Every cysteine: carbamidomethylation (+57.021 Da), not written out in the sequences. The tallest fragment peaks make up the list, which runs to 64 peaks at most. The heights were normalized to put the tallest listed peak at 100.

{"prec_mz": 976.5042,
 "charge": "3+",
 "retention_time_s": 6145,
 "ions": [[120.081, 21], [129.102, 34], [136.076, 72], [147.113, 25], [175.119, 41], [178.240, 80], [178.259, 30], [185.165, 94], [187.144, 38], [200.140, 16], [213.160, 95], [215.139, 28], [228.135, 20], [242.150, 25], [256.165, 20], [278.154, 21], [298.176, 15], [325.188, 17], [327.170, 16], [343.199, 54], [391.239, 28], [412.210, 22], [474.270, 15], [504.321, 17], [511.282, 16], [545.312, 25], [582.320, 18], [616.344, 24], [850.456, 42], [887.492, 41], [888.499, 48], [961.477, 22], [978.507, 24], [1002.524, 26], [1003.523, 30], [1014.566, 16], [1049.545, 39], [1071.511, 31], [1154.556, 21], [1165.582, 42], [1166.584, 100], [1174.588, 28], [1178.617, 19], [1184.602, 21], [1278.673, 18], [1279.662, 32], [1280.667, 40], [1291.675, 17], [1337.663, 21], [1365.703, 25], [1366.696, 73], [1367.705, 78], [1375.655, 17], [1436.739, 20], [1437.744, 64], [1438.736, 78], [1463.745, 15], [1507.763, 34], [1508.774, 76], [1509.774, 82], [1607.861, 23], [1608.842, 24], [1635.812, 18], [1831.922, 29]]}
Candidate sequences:
* IVVGYTYDGKPVTAGDLEAQGSMALLMK, fairly high
Modifications: none | Formula: C130H211N31O41S2 | Calculated monoisotopic mass: 2926.4820 Da | Precursor neutral mass: 2926.491 Da
Interpreted peaks: 147.113 is y1, 278.154 is y2, 391.239 is y3, 504.321 is y4, 850.456 is y8, 978.507 is y9, 1049.545 is y10, 1291.675 is y12, 1463.745 is y14, 1635.812 is y16, 1831.922 is y18, 213.160 is b2, 129.102 is y1-H2O, 961.477 is y9-NH3, 185.165 is a2, 256.165 is int. VVG, 298.176 is int. PVT, 136.076 is immonium Y
Likely also present: TLQVAASLYDSALAAGIER (2+, m/z 975.02): 175.119 is y1, 215.139 is b2, 343.199 is b3, 474.270 is y4, 616.344 is y6, 887.492 is y9, 1002.524 is y10, 1165.582 is y11, 1278.673 is y12, 1365.703 is y13, 1436.739 is y14

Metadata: The biological material was derived from Moorella thermoacetica ATCC 39073. Sample conditions: strain: ATCC 39073. The protein sample was treated with trypsin for digestion. Instrument = Orbitrap Fusion Lumos; fragmentation = HCD.